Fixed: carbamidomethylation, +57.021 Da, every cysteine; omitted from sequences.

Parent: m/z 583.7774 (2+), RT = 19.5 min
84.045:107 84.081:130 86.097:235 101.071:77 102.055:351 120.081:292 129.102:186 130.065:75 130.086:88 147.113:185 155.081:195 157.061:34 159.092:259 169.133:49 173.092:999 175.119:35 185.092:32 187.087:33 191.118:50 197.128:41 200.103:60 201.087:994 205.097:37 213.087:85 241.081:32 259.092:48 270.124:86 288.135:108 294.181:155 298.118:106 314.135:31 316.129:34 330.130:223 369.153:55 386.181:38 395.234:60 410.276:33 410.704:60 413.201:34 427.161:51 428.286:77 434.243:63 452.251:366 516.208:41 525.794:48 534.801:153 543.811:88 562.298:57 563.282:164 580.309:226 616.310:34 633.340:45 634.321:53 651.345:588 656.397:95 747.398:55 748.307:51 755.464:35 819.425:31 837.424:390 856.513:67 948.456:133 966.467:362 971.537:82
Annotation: 173.092 a2; 201.087 b2; 651.345 y6; 837.424 y7; 452.251 y4; 966.467 y8; 102.055 imm E; 120.081 imm F; 159.092 imm W; 580.309 y5; 330.130 b3; 129.102 y1-H2O; 147.113 y1; 563.282 y5-NH3; 294.181 y2; 948.456 y8-H2O; 84.081 imm K-NH3; 288.135 internal-EW-CO; 84.045 imm E-H2O; 298.118 internal-EW-H2O; 130.086 y1-NH3; 101.071 imm Q; 434.243 y4-H2O; 200.103 internal-AQ; 410.704 y7-NH3^2; 562.298 y5-H2O; 634.321 y6-NH3; 259.092 internal-EE; 633.340 y6-H2O; 516.208 b4; 386.181 internal-WAQ; 316.129 internal-EW; 241.081 internal-EE-H2O
Top hit: AEEWAQGTFK
How sure: secure
Next best: none
Elemental formula: C53H75N13O17 | Monoisotopic mass: 1165.5404 Da | Precursor error: -0.1 ppm | Matched intensity: 77% | Bond coverage: 7 of 9 | Protein: Argininosuccinate lyase (ASL, P04424) | Protein's organism: Homo sapiens | Measured neutral mass: 1165.540 Da | Residues whose order the peaks leave open: A1-E2, G7-T8

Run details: Material from Homo sapiens was analysed. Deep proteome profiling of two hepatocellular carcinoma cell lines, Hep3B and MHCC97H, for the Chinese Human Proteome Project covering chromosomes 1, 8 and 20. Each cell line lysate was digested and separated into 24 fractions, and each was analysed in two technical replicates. The sample: run type: fraction series; strain: Hep3B; material: cells; health: hepatocellular carcinoma; method: Q Exactive, data-dependent LC-MS/MS; fraction: fraction 23. Fragmentation: HCD.